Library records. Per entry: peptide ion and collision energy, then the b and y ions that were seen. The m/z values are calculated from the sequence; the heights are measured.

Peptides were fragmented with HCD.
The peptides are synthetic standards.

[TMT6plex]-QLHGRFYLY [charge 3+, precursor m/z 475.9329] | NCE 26
182.08 28 y1
295.17 3 y2
304.69 4 b3++
358.23 6 b1
411.25 5 b5++
471.31 10 b2
478.24 3 y7++
484.79 11 b6++
566.32 100 b7++
608.37 1 b3
622.86 74 b8++
818.42 15 y6
955.48 2 y7
1131.63 1 b7

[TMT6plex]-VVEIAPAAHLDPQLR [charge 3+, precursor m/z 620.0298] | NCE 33
175.12 6 y1
288.20 1 y2
329.24 6 b1
428.31 6 b2
439.75 22 y7++
475.26 6 y8++
510.78 2 y9++
513.31 100 y4
557.35 35 b3
559.31 22 y10++
594.83 2 y11++
615.87 3 b10++
628.34 18 y5
670.43 35 b4
673.39 21 b11++
741.47 61 b5
785.94 2 b13++
838.52 2 b6
878.48 14 y7
909.56 13 b7
949.52 7 y8
980.60 23 b8
1020.56 6 y9
1117.61 11 y10
1188.65 2 y11

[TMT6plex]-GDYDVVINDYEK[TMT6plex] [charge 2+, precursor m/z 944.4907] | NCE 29
287.19 2 b1
376.28 48 y1
402.22 56 b2
505.32 15 y2
565.28 11 b3
668.38 93 y3
680.31 100 b4
779.38 39 b5
783.41 13 y4
878.45 61 b6
897.45 40 y5
991.53 33 b7
1010.54 43 y6
1105.57 13 b8
1109.60 32 y7
1208.67 55 y8
1220.60 67 b9
1323.70 9 y9
1383.66 9 b10
1486.76 31 y10
1512.71 17 b11

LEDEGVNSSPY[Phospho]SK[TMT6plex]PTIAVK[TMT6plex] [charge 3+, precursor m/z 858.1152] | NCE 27
243.13 6 b2
358.16 8 b3
376.28 10 y1
429.29 7 y6++
475.34 7 y2
487.20 6 b4
544.22 2 b5
546.38 12 y3
607.92 5 y7++
643.29 11 b6
651.43 7 y8++
659.47 3 y4
757.34 5 b7
821.47 100 y10++
844.37 6 b8
857.57 32 y6
864.99 50 y11++
908.50 33 y12++
931.40 7 b9
965.53 59 y13++
1015.06 7 y14++
1043.57 17 y15++
1165.61 6 y17++

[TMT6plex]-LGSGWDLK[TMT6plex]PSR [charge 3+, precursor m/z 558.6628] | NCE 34
175.12 11 y1
343.25 7 b1
358.73 3 y4++
359.20 10 y3
400.28 2 b2
415.28 100 y5++
472.79 3 y6++
487.31 2 b3
544.33 7 b4
565.83 1 y7++
594.34 2 y8++
637.86 2 y9++
658.39 34 b8++
666.37 14 y10++
716.46 1 y4
730.41 2 b5
750.43 11 b10++
829.55 1 y5
845.44 26 b6

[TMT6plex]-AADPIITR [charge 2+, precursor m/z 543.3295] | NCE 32
175.12 14 y1
276.17 1 y2
301.21 4 b1
487.27 78 b3
584.32 7 b4
599.39 100 y5
697.41 16 b5
714.41 1 y6
785.45 4 y7
810.49 6 b6
911.54 4 b7

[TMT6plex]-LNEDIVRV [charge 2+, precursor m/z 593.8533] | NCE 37
118.09 3 y1
274.19 10 y2
343.25 28 b1
373.26 5 y3
457.30 8 b2
486.34 55 y4
535.31 27 b7++
586.34 15 b3
601.37 14 y5
701.37 100 b4
730.41 4 y6
814.45 38 b5
844.45 19 y7
913.52 16 b6

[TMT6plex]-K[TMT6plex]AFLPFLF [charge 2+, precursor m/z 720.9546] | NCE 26
166.09 2 y1
279.17 9 y2
459.81 65 b4++
508.34 17 b5++
523.29 13 y4
581.87 100 b6++
587.43 2 b1
636.38 1 y5
638.42 64 b7++
658.47 2 b2

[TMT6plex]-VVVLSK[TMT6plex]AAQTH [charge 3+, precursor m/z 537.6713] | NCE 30
156.08 80 y1
257.12 39 y2
329.24 8 b1
385.18 4 y3
428.31 7 b2
456.22 5 y4
486.28 2 y7++
527.26 2 y5
527.38 11 b3
542.88 23 b6++
578.40 27 b7++
592.35 3 y9++
613.92 42 b8++
640.46 4 b4
641.89 5 y10++
677.94 95 b9++
728.47 100 b10++

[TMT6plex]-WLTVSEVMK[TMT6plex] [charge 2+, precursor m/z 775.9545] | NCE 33
376.28 57 y1
416.25 100 b1
507.32 46 y2
529.33 70 b2
606.38 38 y3
630.38 50 b3
729.45 40 b4
735.43 17 y4
816.48 15 b5
822.46 64 y5
921.53 26 y6
945.52 21 b6
1022.58 46 y7
1044.59 18 b7
1135.66 34 y8
1175.63 10 b8

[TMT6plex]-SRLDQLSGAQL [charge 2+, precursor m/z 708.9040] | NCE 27
260.16 10 y2
317.20 3 b1
331.20 2 y3
388.22 3 y4
471.78 4 b6++
473.30 1 b2
475.25 4 y5
515.30 5 b7++
543.81 6 b8++
579.33 20 b9++
586.39 1 b3
588.34 3 y6
643.36 100 b10++
701.41 29 b4
716.39 12 y7
829.47 1 b5
942.56 4 b6
1029.59 3 b7
1086.61 3 b8
1157.65 9 b9
1285.71 1 b10

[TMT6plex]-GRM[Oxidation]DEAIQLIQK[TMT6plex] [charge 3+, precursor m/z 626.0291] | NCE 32
252.67 5 y2++
309.21 6 y3++
353.18 31 b4++
376.28 57 y1
417.70 13 b5++
453.22 16 b6++
486.33 5 y6++
504.33 100 y2
509.76 18 b7++
573.79 79 b8++
617.42 68 y3
630.33 63 b9++
643.88 23 y9++
686.88 23 b10++
730.50 40 y4
750.91 9 b11++
858.56 23 y5
905.43 4 b6
971.65 5 y6
1018.52 8 b7
1042.68 7 y7
1146.58 7 b8
1171.72 11 y8
1259.66 5 b9

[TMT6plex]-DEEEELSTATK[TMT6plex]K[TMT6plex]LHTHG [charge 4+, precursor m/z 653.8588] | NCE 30
213.10 100 y2
314.15 40 y3
345.20 60 b1
474.24 20 b2
546.99 20 y11+++
584.69 20 y12+++
603.28 60 b3
683.72 40 b12+++
690.43 40 y8++
721.41 40 b13+++
725.95 40 y9++
732.32 60 b4
767.10 60 b14+++
776.47 40 y10++
800.78 20 b15+++
819.99 60 y11++
861.37 100 b5
876.53 20 y12++